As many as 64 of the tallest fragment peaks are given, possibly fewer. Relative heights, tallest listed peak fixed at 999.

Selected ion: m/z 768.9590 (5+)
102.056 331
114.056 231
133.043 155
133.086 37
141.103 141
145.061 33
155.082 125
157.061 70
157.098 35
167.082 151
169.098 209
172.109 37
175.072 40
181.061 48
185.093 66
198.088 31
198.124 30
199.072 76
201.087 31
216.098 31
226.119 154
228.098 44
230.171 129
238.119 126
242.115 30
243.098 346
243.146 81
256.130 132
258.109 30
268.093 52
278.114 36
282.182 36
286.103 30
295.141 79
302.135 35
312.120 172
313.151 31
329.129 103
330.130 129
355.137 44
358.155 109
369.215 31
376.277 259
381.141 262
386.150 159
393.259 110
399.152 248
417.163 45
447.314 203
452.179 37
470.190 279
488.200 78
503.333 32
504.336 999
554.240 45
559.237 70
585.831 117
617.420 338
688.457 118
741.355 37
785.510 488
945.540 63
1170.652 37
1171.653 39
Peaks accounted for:
| m/z | ion |
|---|---|
| 376.277 | y1 +K(tmt) |
| 447.314 | y2 +A |
| 504.336 | y3 +G |
| 617.420 | y4 +L |
| 688.457 | y5 +A |
| 785.510 | y6 +P |
| 393.259 | y6²⁺ |
| 945.540 | y7 +C(cam) |
| 1170.652 | y10 +PGA |
| 585.831 | y10²⁺ |
| 114.056 | b1 +(ac)-A |
| 243.098 | b2 +E |
| 330.130 | b3 +S |
| 417.163 | b4 +S |
| 488.200 | b5 +A |
| 559.237 | b6 +A |
| 312.120 | b3-H2O |
| 399.152 | b4-H2O |
| 470.190 | b5-H2O |
| 302.135 | a3 |
| 141.103 | int. PA-CO |
| 145.061 | int. SG |
| 155.082 | int. PG |
| 157.061 | int. SS-H2O |
| 157.098 | int. PS-CO |
| 167.082 | int. PS-H2O |
| 169.098 | int. PA |
| 175.072 | int. SS |
| 185.093 | int. PS |
| 198.088 | int. SGA-H2O |
| 201.087 | int. AE |
| 216.098 | int. SGA |
| 226.119 | int. PGA |
| 238.119 | int. PSA-H2O |
| 242.115 | int. GSP |
| 256.130 | int. PSA |
| 258.109 | int. GAE |
| 282.182 | int. PAL |
| 313.151 | int. SPGA |
| 329.129 | int. AC(cam)P |
| 369.215 | int. PSAL |
| 386.150 | int. PGAC(cam) |
| 554.240 | int. PGAC(cam)PA |
| 102.056 | imm E |
| 133.043 | imm C(cam) |
| 230.171 | intact tag |
| 1171.653 | y10+i |
Peptide call: (ac)-AESSAATQS(ph)PSVSSSSSGAEPSALGGGGGSPGAC(cam)PALGAK(tmt) (confidence 0.55); (ac)-AESSAATQSPSVSSSSSGAEPSALGGGGGS(ph)PGAC(cam)PALGAK(tmt) (confidence 0.10)
The doubt is over which residue is modified.
Precursor neutral mass: 3839.759 Da

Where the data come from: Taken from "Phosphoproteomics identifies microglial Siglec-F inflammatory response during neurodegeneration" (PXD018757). The sample analysed here came from Mus musculus. Conditions of this sample: method: TMT labelled, phosphopeptide enrichment, LC-MS/MS. Proteins were cut into peptides with trypsin. Dissociation method: HCD.